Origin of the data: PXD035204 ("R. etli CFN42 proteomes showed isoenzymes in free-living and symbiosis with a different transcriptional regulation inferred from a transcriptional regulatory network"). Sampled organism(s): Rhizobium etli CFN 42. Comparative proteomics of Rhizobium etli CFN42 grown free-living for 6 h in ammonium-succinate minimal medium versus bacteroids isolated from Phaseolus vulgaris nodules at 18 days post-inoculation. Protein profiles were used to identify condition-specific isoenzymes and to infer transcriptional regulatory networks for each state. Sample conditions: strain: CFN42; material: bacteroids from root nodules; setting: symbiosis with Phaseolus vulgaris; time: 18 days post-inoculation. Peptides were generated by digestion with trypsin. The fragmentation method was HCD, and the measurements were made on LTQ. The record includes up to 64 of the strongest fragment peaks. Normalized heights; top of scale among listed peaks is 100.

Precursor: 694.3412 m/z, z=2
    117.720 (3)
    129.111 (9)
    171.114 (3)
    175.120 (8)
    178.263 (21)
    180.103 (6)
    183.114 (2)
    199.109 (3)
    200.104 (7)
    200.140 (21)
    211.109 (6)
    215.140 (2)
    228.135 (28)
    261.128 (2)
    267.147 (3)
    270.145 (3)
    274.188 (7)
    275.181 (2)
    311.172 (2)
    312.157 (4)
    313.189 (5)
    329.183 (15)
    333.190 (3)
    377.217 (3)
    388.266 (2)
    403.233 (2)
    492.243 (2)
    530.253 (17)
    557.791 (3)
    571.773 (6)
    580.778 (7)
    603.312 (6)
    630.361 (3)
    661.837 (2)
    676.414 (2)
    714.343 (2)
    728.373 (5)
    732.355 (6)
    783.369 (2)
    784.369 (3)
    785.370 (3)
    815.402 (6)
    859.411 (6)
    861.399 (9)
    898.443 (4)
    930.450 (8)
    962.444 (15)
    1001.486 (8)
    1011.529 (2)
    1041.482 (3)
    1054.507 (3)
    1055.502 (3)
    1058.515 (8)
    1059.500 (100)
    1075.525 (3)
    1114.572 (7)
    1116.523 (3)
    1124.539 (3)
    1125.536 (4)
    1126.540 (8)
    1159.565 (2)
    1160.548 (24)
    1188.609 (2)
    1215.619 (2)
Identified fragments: 175.120 y1 +R, 274.188 y2 +V, 403.233 y3 +E, 603.312 y5 +AE, 732.355 y6 +Q[Deamidated], 861.399 y7 +E, 962.444 y8 +T, 1059.500 y9 +P, 530.253 y9^2, 1160.548 y10 +T, 580.778 y10^2, 228.135 b2 +NL, 329.183 b3 +T, 785.370 b7, 714.343 y6-18, 1041.482 y9-18, 571.773 y10-18^2, 211.109 b2-17, 311.172 b3-18, 312.157 b3-17, 200.140 a2, 171.114 TP-28 internal, 199.109 TP internal, 215.140 LT internal
Sequences that fit: {"NLTPTEQ[Deamidated]AEEVR": "99%"}
PTMs: deamidation on Q7
Molecular formula: C57H94N16O24
Theoretical neutral mass: 1386.6627 Da
Share of listed intensity explained: 63%
Backbone bonds with an ion: 9 of 11
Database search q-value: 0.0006
Protein: Inosine-5'-monophosphate dehydrogenase (guaB, Q2KC31)
Order not shown by the fragments: N1-L2, A8-E9